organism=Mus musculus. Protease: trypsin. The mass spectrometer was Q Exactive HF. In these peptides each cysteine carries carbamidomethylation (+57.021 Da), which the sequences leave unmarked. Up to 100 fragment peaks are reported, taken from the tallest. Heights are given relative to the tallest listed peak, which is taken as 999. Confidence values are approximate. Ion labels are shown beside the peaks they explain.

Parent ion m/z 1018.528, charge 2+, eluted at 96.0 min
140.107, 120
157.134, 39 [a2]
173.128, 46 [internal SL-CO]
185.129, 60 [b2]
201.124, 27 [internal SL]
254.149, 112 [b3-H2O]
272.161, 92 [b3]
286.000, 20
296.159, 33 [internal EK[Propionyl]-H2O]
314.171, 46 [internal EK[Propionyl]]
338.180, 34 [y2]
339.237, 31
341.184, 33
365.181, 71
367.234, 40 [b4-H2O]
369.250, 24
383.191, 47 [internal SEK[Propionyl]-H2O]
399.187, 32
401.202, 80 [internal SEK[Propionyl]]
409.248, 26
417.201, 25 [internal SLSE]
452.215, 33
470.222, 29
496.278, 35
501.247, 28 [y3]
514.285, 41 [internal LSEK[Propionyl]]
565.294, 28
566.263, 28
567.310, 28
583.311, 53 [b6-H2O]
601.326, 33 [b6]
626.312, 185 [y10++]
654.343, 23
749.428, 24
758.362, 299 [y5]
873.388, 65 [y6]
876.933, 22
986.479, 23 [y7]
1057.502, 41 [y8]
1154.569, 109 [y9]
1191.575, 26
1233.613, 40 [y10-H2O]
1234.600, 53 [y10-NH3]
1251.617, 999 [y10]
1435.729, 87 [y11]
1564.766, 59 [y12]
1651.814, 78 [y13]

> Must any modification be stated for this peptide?
Affirmative: propionylation on K7.

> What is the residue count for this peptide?
17 amino acid residues.

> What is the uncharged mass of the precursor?
A neutral mass of 2035.041 Da follows from (m/z − 1.00728) × 2.

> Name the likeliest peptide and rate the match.
LASLSEK[Propionyl]PPAIDWAYYR (high)

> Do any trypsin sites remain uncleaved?
None were missed.